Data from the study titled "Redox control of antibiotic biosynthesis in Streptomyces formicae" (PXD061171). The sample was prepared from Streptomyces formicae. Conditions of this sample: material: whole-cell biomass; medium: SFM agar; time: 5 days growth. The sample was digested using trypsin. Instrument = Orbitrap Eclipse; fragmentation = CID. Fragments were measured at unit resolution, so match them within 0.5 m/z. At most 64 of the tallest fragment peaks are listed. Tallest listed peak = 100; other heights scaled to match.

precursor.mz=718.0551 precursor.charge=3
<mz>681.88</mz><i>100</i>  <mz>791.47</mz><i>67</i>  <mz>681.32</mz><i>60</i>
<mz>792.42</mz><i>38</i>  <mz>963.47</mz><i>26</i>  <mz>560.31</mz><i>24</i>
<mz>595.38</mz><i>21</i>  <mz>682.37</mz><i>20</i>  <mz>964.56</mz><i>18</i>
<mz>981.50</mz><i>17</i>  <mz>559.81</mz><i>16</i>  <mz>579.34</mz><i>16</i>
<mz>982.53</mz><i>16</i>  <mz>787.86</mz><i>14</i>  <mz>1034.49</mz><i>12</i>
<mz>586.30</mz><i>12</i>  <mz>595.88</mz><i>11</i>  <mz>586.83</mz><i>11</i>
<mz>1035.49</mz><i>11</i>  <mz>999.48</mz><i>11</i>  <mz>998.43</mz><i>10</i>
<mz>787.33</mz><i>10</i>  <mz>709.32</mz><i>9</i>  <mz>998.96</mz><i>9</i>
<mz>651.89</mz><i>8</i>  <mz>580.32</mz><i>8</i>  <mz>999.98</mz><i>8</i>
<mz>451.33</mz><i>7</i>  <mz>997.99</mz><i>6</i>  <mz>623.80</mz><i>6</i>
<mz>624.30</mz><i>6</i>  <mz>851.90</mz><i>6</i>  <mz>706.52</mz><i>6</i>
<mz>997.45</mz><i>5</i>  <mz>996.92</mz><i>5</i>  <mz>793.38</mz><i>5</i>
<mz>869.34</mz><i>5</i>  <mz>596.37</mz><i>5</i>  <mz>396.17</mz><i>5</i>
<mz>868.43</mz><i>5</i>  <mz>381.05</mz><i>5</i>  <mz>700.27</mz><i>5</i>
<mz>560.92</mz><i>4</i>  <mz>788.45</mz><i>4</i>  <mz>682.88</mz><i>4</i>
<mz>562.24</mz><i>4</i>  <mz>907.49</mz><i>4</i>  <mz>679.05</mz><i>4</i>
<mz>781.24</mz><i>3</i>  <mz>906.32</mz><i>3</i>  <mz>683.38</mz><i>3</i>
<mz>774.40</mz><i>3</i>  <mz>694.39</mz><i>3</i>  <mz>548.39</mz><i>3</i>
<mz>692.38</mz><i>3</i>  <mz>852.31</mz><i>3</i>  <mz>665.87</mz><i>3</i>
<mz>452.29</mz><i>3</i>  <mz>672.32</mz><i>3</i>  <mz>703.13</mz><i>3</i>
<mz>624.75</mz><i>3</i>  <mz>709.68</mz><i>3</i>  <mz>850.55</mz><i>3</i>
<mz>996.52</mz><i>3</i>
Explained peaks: 791.47 (y4), 681.32 (b10 2+), 792.42 (y4 13C), 963.47 (y6), 560.31 (b7 2+), 595.38 (b8 2+), 964.56 (y6 13C), 981.50 (b6), 579.34 (y2), 787.86 (b12 2+), 1034.49 (y7), 586.30 (y8 2+ or b8-H2O 2+), 580.32 (y2 13C), 451.33 (y1), 623.80 (b9 2+), 868.43 (b5), 774.40 (y4-NH3), 694.39 (y3), 452.29 (y1 13C)
Call: (+304.21)-TVFESIHAGDPDQK(+304.21)
ID confidence: 0.99
Chemical formula: C83[13C]14H152N20[15N]4O30
Theoretical neutral mass: 2151.1457 Da
Explained intensity: 49%
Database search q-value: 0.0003
Protein's organism: Streptomyces formicae
Neutral mass: 2151.143 Da
Order not fixed by the main ion series: T1-S5